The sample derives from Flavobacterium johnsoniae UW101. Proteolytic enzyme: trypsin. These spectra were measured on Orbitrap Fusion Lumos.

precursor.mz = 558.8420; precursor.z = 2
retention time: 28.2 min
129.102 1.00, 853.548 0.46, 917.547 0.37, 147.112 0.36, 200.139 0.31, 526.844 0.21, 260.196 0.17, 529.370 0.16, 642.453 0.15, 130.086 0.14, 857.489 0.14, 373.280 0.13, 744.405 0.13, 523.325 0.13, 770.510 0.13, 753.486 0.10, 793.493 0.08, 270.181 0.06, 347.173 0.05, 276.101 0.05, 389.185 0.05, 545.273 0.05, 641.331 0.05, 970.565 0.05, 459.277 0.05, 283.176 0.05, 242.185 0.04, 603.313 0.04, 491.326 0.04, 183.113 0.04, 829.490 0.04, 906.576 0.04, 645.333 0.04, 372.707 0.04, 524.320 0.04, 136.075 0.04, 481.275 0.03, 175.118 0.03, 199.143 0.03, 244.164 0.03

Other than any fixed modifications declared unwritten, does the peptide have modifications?
Reportable modification: yes; oxidation on M3.

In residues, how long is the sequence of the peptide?
It contains 10 residues.

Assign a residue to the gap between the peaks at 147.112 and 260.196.
The residue matching the gap of 113.084 is leucine or isoleucine (L/I), residue mass 113.084.

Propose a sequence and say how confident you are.
AKM(+15.99)QLGVLLK (secure)

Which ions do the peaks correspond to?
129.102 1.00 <y1-18>, 853.548 0.46 <y8-64>, 917.547 0.37 <y8>, 147.112 0.36 <y1>, 200.139 0.31 <b2>, 526.844 0.21 <precursor-64^2>, 260.196 0.17 <y2>, 529.370 0.16 <y5>, 642.453 0.15 <y6>, 130.086 0.14 <y1-17>, 857.489 0.14 <b8>, 373.280 0.13 <y3>, 744.405 0.13 <b7>, 523.325 0.13 <y9^2>, 770.510 0.13 <y7>, 753.486 0.10 <y7-17>, 793.493 0.08 <b8-64>, 270.181 0.06 <internal-LGV>, 347.173 0.05 <b3>, 276.101 0.05 <internal-M(+15.99)Q>, 389.185 0.05 <internal-M(+15.99)QL>, 545.273 0.05 <?>, 641.331 0.05 <?>, 970.565 0.05 <b9>, 459.277 0.05 <y8^2>, 283.176 0.05 <b3-64>, 242.185 0.04 <y2-18>, 603.313 0.04 <?>, 491.326 0.04 <y9-64^2>, 183.113 0.04 <b2-17>, 829.490 0.04 <a8>, 906.576 0.04 <b9-64>, 645.333 0.04 <b6>, 372.707 0.04 <b7^2>, 524.320 0.04 <b5-64>, 136.075 0.04 <?>, 481.275 0.03 <?>, 175.118 0.03 <?>, 199.143 0.03 <?>, 244.164 0.03 <?>

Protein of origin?
TPR repeat-containing protein (Fjoh_0488, A5FMN9), residues 194 to 203.